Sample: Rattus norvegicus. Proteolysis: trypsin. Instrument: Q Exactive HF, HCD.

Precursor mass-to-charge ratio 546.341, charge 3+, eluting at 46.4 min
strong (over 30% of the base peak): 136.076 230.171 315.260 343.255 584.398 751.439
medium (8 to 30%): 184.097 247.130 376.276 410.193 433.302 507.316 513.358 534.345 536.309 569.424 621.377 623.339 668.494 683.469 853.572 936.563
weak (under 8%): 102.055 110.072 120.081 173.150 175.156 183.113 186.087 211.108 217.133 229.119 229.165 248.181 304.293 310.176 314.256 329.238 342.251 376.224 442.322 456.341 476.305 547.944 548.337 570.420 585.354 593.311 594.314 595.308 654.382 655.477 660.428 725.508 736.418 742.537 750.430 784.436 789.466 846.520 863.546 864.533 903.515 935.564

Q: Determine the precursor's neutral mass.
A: It is 1636.001 Da, since (m/z − 1.00728) × 3 gives that value.

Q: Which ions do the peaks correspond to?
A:
b1: 343.255
tag ion: 230.171
imm Y: 136.076
a1: 315.260
y1: 376.276
b3: 569.424
y2: 433.302
y4: 621.377
b4: 668.494
b6: 853.572
y3: 534.345
b2: 456.341
b5: 725.508
y5: 784.436

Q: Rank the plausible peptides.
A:
- (+229.16)-ILLVGQYSTGK(+229.16) | firm, 99%

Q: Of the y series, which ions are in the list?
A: y1, y2, y3, y4 and y5.

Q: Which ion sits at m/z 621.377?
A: You are looking at y4 at m/z 621.377, which corresponds to the last 4 residues (STGK), charge 1+.

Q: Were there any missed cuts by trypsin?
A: No.